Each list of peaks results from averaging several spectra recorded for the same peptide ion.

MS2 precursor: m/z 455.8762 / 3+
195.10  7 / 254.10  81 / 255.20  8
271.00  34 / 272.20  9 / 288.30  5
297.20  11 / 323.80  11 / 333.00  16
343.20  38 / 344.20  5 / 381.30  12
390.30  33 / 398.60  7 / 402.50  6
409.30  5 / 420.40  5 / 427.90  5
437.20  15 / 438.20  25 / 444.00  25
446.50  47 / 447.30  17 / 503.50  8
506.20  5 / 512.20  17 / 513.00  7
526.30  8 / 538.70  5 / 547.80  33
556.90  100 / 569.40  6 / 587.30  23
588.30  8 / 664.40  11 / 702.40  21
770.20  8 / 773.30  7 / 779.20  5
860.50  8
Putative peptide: RPHDSADEDAPR
Confidence: 99%
Other candidates: -
Mods: none
Monoisotopic mass: 1364.6069 Da
Intensity explained: 53%
Bonds covered: 7 of 11
Protein: Carboxypeptidase Y (cpy1, O13849)
Taxon: Schizosaccharomyces pombe
Assigned peaks:
195.10  7 = unassigned / 254.10  81 = unassigned / 255.20  8 = unassigned
271.00  34 = unassigned / 272.20  9 = y2+ / 288.30  5 = unassigned
297.20  11 = b5++ / 323.80  11 = b6-H2O++ / 333.00  16 = b6++
343.20  38 = y3+ / 344.20  5 = unassigned / 381.30  12 = b7-H2O++
390.30  33 = b7++ / 398.60  7 = unassigned / 402.50  6 = unassigned
409.30  5 = unassigned / 420.40  5 = unassigned / 427.90  5 = unassigned
437.20  15 = unassigned / 438.20  25 = unassigned / 444.00  25 = unassigned
446.50  47 = unassigned / 447.30  17 = unassigned / 503.50  8 = b9-H2O++
506.20  5 = b4+ / 512.20  17 = b9++ / 513.00  7 = unassigned
526.30  8 = unassigned / 538.70  5 = b10-H2O++ / 547.80  33 = b10++
556.90  100 = y10++ / 569.40  6 = unassigned / 587.30  23 = y5+
588.30  8 = y5+ isotope / 664.40  11 = b6+ / 702.40  21 = y6+
770.20  8 = unassigned / 773.30  7 = y7+ / 779.20  5 = unassigned
860.50  8 = y8+

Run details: Taxon: Schizosaccharomyces pombe. The data were collected using CID fragmentation. Fragment m/z values are accurate only to about 0.5.